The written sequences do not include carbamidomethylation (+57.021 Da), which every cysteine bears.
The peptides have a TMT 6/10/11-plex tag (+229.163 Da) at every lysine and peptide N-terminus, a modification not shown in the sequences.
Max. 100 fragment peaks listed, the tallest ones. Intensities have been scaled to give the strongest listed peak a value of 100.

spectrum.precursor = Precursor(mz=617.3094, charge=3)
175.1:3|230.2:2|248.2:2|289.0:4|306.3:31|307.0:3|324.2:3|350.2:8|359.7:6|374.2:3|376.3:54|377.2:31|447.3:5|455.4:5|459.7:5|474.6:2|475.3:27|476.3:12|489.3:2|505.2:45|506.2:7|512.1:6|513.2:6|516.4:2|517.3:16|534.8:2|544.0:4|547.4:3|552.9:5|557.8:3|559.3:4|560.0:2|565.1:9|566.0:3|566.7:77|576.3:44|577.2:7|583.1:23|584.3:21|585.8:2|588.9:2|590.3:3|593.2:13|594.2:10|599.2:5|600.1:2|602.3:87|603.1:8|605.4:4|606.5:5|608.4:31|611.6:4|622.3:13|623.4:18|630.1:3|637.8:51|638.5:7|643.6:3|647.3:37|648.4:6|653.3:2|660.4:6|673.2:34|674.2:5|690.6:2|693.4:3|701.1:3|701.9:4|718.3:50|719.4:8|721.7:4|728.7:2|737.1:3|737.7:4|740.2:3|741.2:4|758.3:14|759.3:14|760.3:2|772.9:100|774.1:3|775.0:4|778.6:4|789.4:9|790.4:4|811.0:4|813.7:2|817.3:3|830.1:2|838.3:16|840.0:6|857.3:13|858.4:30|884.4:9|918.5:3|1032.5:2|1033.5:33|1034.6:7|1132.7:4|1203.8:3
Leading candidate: MNEENGGGGGAAAEK
Assignment confidence: very strong, 99%
Modifications: only the fixed ones | Chemical formula: C69[13C]8H126N20[15N]2O28S | Calculated monoisotopic mass: 1848.9042 Da | Intensity explained: 45% | Cleavages seen: 6 of 14 | Neutral mass: 1848.906 Da | Peptide ends: one end was not made by the enzyme
Assigned peaks: y1 376.3, b2 475.3, y2 505.2, y2 isotope 506.2, b10++ 566.7, y3 576.3, y3 isotope 577.2, b11-H2O++ 593.2, b11++ 602.3, b12++ 637.8, y4 647.3, y4 isotope 648.4, b13++ 673.2, y5 718.3, y5 isotope 719.4, y6-NH3 758.3

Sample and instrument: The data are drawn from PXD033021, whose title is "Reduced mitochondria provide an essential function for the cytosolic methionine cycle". Species sampled: Paratrimastix pyriformis. The sample: material: cells; tmt channels: differential centrifugation subcellular fractions (LOPIT). The protease used was trypsin. Run on Orbitrap Fusion, fragmented with CID. Expect fragment mass errors of up to 0.5 m/z.